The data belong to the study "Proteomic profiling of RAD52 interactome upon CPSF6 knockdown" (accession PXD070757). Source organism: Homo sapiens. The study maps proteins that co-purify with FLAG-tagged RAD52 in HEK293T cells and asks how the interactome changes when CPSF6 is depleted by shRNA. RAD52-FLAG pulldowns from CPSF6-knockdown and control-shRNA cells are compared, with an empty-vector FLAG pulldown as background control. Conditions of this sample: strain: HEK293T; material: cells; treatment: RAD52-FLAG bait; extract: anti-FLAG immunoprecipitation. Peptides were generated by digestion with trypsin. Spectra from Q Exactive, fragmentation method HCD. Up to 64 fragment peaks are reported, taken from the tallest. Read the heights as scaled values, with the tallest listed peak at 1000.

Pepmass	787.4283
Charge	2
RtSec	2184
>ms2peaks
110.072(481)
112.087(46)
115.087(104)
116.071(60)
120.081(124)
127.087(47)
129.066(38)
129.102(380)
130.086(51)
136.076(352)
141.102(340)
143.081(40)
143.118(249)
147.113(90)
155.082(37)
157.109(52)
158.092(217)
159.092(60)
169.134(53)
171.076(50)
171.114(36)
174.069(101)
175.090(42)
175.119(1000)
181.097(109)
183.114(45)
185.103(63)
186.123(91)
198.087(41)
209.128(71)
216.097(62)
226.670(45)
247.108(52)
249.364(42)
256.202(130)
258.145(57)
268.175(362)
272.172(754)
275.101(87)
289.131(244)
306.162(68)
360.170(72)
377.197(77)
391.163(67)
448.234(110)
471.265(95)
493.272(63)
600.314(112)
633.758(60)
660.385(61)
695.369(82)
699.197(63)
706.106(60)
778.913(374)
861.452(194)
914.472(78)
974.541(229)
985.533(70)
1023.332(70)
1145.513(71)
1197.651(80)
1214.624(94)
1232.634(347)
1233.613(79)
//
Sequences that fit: {"(cam)-KREELSNVLAAMR": 0.70, "K(cam)REELSNVLAAMR": 0.10}
Observed mass: 1572.842 Da
Fragment matches, taking the likeliest candidate:
| m/z | ion |
|---|---|
| 175.119 | y1 |
| 306.162 | y2 |
| 377.197 | y3 |
| 448.234 | y4 |
| 660.385 | y6 |
| 861.452 | y8 |
| 974.541 | y9 |
| 1232.634 | y11 |
| 186.123 | b1 |
| 471.265 | b3 |
| 600.314 | b4 |
| 914.472 | b7 |
| 1197.651 | b10 |
| 157.109 | y1-H2O |
| 158.092 | y1-NH3 |
| 289.131 | y2-NH3 |
| 360.170 | y3-NH3 |
| 1214.624 | y11-H2O |
| 778.913 | p-NH3(2+) |
| 112.087 | immonium R-NH3 |